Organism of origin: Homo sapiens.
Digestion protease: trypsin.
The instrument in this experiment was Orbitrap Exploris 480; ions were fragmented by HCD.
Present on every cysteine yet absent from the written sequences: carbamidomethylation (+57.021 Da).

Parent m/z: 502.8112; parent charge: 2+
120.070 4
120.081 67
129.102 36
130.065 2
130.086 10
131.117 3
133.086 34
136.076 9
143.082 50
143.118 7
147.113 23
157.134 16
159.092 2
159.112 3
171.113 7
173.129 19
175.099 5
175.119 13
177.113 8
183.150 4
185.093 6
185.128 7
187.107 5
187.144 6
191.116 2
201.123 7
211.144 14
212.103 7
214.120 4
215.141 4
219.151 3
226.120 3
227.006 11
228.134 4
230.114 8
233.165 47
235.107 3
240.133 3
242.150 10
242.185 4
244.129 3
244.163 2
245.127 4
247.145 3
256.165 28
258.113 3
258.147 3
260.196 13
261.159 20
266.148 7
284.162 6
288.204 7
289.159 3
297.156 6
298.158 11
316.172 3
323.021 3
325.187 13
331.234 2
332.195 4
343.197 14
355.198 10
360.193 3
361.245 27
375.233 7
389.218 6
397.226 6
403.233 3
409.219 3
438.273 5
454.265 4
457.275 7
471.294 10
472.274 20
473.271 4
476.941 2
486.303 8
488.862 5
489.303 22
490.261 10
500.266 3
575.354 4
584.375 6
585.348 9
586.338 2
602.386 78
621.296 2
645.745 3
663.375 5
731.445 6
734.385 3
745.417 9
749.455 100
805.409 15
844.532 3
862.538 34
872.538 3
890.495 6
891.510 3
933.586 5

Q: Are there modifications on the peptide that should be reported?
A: None to report.

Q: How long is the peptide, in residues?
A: It has 9 residues.

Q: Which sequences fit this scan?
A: AALFLQTLK
Confidence in the match: confident

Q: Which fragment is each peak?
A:
- 147.113: y1+
- 260.196: y2+
- 361.245: y3+
- 489.303: y4+
- 602.386: y5+
- 749.455: y6+
- 375.233: y6++
- 862.538: y7+
- 143.082: b2+
- 256.165: b3+
- 403.233: b4+
- 745.417: b7+
- 129.102: y1-H2O+
- 130.086: y1-NH3+
- 242.185: y2-H2O+
- 471.294: y4-H2O+
- 472.274: y4-NH3+
- 584.375: y5-H2O+
- 731.445: y6-H2O+
- 844.532: y7-H2O+
- 157.134: int(AL-CO)
- 185.128: int(AL)
- 212.103: int(QT-H2O)
- 230.114: int(QT)
- 233.165: int(LF-CO)
- 242.150: int(LQ)
- 261.159: int(LF)
- 325.187: int(LQT-H2O)
- 332.195: int(ALF)
- 343.197: int(LQT)
- 389.218: int(FLQ)
- 120.081: imm(F)

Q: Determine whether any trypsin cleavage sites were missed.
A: No site was missed.

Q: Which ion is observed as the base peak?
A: Peak m/z 749.455 -> y6+: the last 6 residues (FLQTLK), charge 1+.

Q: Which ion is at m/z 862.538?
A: m/z 862.538 is identified as y7+, representing the last 7 residues (LFLQTLK), charge 1+.

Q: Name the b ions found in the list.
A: b2, b3, b4 and b7.